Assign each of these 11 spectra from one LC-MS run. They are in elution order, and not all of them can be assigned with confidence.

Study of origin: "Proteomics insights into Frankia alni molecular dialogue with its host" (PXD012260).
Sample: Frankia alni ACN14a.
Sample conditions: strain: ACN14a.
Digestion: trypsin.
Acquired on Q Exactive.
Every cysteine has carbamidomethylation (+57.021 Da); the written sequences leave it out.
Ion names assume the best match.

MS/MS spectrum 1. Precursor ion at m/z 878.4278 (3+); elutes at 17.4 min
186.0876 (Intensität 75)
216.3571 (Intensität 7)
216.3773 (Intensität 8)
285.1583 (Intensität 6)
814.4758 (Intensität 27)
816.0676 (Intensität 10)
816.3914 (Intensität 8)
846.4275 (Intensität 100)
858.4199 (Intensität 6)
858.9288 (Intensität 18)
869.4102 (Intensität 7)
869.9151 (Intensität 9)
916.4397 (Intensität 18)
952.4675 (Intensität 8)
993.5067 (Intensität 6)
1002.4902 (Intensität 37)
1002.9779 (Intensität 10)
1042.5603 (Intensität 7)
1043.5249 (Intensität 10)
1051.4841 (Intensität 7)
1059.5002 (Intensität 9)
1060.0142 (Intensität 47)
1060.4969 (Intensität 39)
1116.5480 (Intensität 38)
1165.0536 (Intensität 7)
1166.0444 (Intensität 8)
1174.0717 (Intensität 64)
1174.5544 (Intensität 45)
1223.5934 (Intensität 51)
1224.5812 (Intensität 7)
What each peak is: no ion series assigned
Candidates: unidentified

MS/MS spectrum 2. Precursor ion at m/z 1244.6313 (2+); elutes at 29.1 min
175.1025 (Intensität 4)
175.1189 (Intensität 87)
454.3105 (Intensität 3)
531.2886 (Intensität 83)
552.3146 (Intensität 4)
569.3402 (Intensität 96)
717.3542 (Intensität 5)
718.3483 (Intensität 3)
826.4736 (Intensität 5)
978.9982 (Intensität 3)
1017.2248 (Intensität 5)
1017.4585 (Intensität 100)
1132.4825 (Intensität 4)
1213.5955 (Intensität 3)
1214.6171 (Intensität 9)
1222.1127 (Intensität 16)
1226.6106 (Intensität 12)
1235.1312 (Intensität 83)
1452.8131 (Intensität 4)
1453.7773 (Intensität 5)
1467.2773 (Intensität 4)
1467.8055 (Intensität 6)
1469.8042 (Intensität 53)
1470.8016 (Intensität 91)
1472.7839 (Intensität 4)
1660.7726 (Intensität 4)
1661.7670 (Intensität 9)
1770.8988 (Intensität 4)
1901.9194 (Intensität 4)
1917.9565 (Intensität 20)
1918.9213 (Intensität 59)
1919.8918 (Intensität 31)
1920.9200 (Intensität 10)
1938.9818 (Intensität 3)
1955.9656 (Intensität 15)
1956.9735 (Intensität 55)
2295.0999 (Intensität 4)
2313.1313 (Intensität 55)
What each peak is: no ion series assigned
Candidates: no peptide assigned

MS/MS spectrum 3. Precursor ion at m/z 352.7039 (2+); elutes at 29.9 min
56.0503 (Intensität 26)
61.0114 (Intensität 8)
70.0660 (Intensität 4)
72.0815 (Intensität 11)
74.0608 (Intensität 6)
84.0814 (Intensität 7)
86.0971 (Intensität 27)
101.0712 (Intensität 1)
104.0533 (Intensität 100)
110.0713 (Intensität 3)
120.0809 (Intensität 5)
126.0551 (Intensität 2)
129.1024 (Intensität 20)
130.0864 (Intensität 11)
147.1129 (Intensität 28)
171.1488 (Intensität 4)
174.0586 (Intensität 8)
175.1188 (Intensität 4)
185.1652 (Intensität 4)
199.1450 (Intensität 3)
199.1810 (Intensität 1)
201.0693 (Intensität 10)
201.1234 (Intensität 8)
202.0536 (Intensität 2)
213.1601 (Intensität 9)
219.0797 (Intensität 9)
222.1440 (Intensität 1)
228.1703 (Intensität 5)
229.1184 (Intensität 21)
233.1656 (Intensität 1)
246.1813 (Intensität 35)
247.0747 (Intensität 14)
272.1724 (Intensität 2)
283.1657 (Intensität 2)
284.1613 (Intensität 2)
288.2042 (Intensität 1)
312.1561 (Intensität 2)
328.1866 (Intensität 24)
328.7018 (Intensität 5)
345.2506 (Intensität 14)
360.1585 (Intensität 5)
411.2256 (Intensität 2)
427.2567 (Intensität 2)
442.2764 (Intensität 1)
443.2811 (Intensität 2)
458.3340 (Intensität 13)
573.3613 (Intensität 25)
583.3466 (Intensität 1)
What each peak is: no ion series assigned
Candidates: unknown

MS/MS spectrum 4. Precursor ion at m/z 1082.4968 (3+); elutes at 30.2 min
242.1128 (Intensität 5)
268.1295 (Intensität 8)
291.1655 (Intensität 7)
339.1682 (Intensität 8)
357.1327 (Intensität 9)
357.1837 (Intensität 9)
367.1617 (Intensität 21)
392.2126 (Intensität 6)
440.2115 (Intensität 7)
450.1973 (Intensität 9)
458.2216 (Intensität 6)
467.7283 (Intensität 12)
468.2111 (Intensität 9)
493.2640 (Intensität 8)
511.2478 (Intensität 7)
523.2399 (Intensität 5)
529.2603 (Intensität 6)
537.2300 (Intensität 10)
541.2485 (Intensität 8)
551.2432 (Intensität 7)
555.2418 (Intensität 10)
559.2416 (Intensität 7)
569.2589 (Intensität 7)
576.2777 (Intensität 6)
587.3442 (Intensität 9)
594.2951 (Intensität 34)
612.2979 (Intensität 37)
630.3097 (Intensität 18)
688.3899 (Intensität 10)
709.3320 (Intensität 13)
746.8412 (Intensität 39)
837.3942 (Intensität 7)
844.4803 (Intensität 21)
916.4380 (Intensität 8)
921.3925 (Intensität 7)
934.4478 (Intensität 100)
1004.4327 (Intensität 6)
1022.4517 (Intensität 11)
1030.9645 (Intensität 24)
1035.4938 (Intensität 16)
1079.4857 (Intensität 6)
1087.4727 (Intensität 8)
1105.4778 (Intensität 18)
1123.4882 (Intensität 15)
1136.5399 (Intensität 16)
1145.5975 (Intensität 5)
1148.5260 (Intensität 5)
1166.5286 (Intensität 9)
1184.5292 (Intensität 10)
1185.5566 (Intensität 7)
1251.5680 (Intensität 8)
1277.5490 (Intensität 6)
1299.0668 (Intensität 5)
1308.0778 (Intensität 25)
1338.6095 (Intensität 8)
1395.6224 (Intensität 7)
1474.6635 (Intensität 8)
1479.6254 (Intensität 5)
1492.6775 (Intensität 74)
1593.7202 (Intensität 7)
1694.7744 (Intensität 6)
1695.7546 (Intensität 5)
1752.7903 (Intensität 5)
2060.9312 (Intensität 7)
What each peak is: no ion series assigned
Candidates: unassigned

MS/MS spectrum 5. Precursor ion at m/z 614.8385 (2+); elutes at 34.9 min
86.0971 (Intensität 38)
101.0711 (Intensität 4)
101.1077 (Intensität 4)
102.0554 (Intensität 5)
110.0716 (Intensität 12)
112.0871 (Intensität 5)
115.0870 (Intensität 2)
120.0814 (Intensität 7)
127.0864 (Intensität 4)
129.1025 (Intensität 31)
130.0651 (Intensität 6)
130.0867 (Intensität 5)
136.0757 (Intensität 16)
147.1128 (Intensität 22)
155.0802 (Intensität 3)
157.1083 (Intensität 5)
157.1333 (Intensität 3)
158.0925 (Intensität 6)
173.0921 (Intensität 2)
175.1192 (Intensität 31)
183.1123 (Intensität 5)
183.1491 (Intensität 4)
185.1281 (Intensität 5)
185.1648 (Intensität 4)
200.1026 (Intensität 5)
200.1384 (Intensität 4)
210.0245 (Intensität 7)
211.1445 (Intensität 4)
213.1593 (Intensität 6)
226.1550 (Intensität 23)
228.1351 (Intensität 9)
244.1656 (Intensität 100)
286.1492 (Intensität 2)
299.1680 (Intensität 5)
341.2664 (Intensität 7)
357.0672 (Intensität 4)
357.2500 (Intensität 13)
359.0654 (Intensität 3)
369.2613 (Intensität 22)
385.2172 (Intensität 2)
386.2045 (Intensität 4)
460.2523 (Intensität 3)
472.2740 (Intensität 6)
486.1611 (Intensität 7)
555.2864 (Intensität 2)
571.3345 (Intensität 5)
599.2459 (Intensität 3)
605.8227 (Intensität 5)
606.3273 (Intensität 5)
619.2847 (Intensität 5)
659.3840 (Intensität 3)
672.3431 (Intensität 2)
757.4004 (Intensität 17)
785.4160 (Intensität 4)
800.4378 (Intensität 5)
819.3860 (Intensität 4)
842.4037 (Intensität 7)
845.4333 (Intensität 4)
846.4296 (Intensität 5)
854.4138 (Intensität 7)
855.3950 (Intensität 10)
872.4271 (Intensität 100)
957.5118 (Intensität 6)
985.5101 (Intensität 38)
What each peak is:
ion	m/z
y(1)	147.1128
y(2)	244.1656
y(3)	357.2500
b(7)	872.4271
b(8)	985.5101
y(1)-H2O	129.1025
y(1)-NH3	130.0867
y(2)-H2O	226.1550
b(7)-H2O	854.4138
b(7)-NH3	855.3950
a(8)	957.5118
prec-NH3²⁺	606.3273
int(AL-CO)	157.1333
int(LP-CO)	183.1491
int(AL)	185.1281
int(LP)	211.1445
immonium L/I	86.0971
immonium Q	101.0711
immonium K	101.1077
immonium E	102.0554
immonium R-NH3	112.0871
immonium Y	136.0757
Candidates:
1. (-17.03)-QRLEQYALPK	0.40
2. something unlisted	0.60

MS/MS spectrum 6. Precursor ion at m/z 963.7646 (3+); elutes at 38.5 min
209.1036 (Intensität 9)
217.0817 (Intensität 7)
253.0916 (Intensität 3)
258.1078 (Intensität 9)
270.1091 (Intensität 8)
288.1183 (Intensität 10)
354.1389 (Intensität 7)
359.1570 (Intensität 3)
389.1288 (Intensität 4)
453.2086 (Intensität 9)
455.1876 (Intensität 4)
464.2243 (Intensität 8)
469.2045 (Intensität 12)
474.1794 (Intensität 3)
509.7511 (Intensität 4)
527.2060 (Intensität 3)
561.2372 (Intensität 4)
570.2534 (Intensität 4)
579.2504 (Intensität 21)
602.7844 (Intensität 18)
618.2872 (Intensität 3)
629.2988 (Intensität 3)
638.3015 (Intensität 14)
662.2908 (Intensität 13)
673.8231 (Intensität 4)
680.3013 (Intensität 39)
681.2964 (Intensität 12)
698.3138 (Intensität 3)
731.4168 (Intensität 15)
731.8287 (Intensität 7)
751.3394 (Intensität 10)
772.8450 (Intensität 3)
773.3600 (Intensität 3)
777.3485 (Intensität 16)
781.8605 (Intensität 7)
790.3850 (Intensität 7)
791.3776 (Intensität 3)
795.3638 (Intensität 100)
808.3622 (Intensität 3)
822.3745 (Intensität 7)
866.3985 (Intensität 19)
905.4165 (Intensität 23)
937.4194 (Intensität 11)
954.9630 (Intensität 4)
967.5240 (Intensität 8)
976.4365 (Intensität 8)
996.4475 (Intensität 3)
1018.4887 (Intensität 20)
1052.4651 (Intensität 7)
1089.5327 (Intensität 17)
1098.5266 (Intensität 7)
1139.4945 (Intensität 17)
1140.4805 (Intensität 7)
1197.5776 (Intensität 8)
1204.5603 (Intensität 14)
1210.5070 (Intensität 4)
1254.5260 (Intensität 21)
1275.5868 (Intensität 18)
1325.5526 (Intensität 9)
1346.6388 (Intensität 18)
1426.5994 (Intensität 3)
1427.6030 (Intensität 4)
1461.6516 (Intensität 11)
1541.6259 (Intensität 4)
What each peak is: no ion series assigned
Candidates: not identified
Seems to contain ions of: AHGPGPTTADIADAADTADSDAAPGATHDTP (3+, m/z 963.09): b(2) 209.1036, y(4) 469.2045, y(5) 570.2534, y(7) 698.3138, b(9) 790.3850, y(8) 795.3638, y(9) 866.3985, b(10) 905.4165, b(11) 1018.4887, y(11) 1052.4651, b(12) 1089.5327, y(12) 1139.4945, b(13) 1204.5603, y(13) 1254.5260, y(14) 1325.5526, b(15) 1346.6388, y(15) 1426.5994, b(16) 1461.6516, y(16) 1541.6259

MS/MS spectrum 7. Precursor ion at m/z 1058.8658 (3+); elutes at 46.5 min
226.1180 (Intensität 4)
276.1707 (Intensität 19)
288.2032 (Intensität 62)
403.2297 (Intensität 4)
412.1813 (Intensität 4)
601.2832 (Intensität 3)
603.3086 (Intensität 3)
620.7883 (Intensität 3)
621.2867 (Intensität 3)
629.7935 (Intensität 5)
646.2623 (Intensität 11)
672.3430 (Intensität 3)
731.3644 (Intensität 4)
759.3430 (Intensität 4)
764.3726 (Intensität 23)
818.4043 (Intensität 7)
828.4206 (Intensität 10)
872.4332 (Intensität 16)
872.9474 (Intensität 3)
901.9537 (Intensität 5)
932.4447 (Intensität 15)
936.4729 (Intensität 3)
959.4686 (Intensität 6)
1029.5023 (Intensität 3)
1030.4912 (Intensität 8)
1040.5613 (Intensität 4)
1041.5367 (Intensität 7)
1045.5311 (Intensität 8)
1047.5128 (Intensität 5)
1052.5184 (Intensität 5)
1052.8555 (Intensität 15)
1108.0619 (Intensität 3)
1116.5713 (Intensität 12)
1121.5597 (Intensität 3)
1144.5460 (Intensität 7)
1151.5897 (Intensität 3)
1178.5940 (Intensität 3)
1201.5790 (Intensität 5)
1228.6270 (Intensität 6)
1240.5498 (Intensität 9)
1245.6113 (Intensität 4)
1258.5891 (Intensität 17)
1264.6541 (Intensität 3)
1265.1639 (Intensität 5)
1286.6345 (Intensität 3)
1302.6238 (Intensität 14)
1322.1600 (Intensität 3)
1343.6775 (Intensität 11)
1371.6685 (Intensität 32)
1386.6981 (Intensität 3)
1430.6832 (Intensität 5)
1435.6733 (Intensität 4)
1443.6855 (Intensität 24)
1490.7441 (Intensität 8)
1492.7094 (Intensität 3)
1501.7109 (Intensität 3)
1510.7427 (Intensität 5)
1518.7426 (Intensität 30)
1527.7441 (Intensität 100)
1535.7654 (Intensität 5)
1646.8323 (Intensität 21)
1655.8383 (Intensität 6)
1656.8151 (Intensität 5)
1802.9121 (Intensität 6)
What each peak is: no ion series assigned
Candidates: unknown

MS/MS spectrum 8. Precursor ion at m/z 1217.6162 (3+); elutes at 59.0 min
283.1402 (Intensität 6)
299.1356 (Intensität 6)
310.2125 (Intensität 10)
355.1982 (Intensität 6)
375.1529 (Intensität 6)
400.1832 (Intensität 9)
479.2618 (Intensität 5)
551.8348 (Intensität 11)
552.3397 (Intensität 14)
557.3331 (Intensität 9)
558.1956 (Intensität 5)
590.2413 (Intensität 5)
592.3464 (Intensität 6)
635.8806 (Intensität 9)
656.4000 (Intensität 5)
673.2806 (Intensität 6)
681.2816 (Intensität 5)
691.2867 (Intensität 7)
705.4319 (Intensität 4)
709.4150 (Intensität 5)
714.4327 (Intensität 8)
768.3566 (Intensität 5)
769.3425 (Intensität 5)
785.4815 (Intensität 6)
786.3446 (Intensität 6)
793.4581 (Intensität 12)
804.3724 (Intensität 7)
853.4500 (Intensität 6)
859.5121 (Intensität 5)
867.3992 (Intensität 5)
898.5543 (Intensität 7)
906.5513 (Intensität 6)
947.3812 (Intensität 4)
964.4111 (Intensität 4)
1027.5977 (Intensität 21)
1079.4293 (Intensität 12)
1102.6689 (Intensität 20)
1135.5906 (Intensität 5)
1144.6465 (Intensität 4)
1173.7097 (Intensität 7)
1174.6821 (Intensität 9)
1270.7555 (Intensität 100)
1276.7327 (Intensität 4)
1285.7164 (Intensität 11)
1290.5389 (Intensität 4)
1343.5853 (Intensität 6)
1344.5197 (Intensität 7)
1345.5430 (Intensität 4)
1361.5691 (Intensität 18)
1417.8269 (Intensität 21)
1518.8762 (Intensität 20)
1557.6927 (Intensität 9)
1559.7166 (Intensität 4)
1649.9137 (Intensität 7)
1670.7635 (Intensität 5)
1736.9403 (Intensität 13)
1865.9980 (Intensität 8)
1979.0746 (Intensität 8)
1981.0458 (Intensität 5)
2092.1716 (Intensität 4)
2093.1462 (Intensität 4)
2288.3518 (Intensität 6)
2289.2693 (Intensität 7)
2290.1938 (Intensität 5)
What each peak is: no ion series assigned
Candidates: no peptide assigned
Seems to contain ions of: NTTTGDTLCDPNAPVILESMTFPAPVIHVAIEPK (3+, m/z 1216.95): y(5) 557.3331, b(6) 590.2413, y(6) 656.4000, b(7) 691.2867, y(7) 793.4581, b(8) 804.3724, b(10) 1079.4293, y(10) 1102.6689, y(12) 1270.7555, b(13) 1361.5691, y(13) 1417.8269, y(14) 1518.8762, b(15) 1557.6927, y(15) 1649.9137, b(16) 1670.7635, y(16) 1736.9403, y(18) 1979.0746

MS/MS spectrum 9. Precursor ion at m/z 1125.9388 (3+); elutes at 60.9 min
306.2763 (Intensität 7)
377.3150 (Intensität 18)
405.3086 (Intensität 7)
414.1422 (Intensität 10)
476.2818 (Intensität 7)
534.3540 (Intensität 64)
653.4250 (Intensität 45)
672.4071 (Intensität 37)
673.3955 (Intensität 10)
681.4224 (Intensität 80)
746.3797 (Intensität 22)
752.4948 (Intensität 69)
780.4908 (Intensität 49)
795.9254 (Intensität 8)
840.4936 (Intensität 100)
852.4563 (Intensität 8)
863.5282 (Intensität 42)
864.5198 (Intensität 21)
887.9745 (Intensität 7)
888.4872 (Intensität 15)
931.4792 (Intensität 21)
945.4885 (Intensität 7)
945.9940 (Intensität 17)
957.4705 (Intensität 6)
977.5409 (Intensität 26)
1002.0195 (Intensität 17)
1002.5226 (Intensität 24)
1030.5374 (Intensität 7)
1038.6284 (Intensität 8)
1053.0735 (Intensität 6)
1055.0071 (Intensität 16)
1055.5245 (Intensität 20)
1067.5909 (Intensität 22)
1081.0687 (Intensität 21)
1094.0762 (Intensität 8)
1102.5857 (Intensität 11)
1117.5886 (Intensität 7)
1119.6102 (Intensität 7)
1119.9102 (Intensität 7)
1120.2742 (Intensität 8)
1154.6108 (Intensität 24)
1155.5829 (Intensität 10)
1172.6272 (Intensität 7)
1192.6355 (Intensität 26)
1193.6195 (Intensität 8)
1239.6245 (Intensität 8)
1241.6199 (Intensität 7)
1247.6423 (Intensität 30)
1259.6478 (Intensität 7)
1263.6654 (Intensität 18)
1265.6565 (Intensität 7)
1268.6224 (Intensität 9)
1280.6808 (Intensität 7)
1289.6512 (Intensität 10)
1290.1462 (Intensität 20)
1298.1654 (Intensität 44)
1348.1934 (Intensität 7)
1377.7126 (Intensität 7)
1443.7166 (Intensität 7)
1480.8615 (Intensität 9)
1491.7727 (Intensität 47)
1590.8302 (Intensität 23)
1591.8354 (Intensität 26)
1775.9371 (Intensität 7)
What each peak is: no ion series assigned
Candidates: none found

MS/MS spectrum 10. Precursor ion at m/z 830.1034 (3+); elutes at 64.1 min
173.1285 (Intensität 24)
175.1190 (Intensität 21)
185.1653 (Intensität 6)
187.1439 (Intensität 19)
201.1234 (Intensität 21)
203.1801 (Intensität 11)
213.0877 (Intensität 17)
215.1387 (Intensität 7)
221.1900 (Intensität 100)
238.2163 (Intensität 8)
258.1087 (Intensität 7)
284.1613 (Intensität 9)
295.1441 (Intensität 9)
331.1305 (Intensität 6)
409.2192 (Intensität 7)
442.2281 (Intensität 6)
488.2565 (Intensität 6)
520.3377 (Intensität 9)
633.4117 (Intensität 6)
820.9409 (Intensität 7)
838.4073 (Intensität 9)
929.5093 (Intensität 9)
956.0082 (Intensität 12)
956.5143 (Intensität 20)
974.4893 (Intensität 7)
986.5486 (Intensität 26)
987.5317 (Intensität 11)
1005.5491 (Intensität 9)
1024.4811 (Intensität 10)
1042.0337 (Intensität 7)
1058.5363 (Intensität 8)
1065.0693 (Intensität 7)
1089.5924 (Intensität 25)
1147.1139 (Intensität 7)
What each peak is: no ion series assigned
Candidates: no peptide assigned

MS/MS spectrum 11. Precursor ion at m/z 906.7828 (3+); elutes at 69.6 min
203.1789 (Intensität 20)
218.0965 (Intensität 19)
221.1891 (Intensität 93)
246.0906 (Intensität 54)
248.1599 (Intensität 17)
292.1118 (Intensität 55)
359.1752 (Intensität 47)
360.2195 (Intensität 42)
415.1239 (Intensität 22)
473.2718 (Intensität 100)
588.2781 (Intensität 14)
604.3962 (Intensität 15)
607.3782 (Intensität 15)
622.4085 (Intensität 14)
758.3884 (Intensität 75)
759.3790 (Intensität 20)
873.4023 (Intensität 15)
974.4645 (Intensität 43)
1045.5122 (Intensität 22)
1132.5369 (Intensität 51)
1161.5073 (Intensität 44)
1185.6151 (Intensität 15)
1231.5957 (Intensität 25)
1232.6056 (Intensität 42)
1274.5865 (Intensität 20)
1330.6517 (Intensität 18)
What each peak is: no ion series assigned
Candidates: none found
Seems to contain ions of: NMITGAAQMDGAILVVSATDGPMPQTK (3+, m/z 906.45): b(2) 246.0906, y(2) 248.1599, b(3) 359.1752, y(4) 473.2718, b(6) 588.2781, y(7) 758.3884, y(9) 974.4645, y(11) 1132.5369, b(12) 1161.5073, y(12) 1231.5957, b(13) 1274.5865